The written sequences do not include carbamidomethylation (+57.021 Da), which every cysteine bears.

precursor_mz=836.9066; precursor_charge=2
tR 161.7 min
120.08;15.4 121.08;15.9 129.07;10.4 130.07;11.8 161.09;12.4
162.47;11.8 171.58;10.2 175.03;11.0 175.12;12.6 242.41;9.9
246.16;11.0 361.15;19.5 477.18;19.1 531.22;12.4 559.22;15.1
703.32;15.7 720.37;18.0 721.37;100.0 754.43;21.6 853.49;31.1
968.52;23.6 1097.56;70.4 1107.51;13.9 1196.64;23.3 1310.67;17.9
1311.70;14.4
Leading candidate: TNM(ox)NVEDVFFTIAR
Probability correct: 99%
Other candidates: n/a
Modifications: oxidation on M3; Elemental formula: C73H113N19O24S; Error: +3.6 ppm; Intensity explained: 51%; Backbone bonds with an ion: 8 of 13; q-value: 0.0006; Measured neutral mass: 1671.799 Da; Stretches of unproven order: T1-M3, F9-I12
Assignments:
120.08;15.4[imm. F] 121.08;15.9[none] 129.07;10.4[none] 130.07;11.8[none] 161.09;12.4[none]
162.47;11.8[none] 171.58;10.2[none] 175.03;11.0[none] 175.12;12.6[y1] 242.41;9.9[none]
246.16;11.0[y2] 361.15;19.5[internal-M(ox)NV] 477.18;19.1[b4] 531.22;12.4[none] 559.22;15.1[b5-17]
703.32;15.7[none] 720.37;18.0[none] 721.37;100.0[none] 754.43;21.6[y6] 853.49;31.1[y7]
968.52;23.6[y8] 1097.56;70.4[y9] 1107.51;13.9[none] 1196.64;23.3[y10] 1310.67;17.9[y11]
1311.70;14.4[none]

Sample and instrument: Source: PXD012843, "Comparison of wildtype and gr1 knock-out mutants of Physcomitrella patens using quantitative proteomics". Organism of origin: Physcomitrium patens. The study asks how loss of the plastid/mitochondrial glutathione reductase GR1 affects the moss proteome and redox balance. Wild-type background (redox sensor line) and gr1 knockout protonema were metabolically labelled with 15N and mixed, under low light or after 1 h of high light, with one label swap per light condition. Sample details: material: protonema; treatment: low light; mixed genotypes: wild type background (plastid roGFP2 sensor line) and gr1 knockout. Enzyme: trypsin. Spectra from Q Exactive, fragmentation method HCD.